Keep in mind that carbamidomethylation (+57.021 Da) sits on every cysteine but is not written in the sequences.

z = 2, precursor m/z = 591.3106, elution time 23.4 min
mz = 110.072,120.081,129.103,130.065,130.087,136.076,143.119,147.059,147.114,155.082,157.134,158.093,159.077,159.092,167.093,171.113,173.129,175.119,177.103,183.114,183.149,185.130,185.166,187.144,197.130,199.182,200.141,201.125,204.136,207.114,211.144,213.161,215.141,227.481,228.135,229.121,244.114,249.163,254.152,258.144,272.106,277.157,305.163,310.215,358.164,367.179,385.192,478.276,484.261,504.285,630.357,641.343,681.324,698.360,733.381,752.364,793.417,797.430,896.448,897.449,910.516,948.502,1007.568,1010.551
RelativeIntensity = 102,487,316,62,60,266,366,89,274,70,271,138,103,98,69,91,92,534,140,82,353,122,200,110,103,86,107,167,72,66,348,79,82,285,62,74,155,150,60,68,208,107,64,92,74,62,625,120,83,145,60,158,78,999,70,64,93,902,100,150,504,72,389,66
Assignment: [Carbamyl]-MPLVGYGVFR
Posterior probability: 0.85
Runners-up: something else (0.15)
Modifications: carbamylation on the N-terminus; Formula: C55H84N14O13S; Monoisotopic mass: 1180.6063 Da; Precursor mass error: +0.3 ppm; Precursor neutral mass: 1180.607 Da; Order not shown by the fragments: G7-F9
Interpreted peaks: 175.119 -> y1 | 478.276 -> y4 | 641.343 -> y5 | 698.360 -> y6 | 797.430 -> y7 | 910.516 -> y8 | 1007.568 -> y9 | 504.285 -> y9^2 | 272.106 -> b2 | 385.192 -> b3 | 484.261 -> b4 | 158.093 -> y1-NH3 | 305.163 -> y2-NH3 | 367.179 -> b3-H2O | 147.059 -> a1 | 244.114 -> a2 | 183.149 -> internal PL-CO | 185.166 -> internal LV-CO | 211.144 -> internal PL | 213.161 -> internal LV | 310.215 -> internal PLV | 120.081 -> imm(F) | 136.076 -> imm(Y)

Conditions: The proteins were cleaved with trypsin. The spectra come from Q Exactive HF, and fragmentation was by HCD.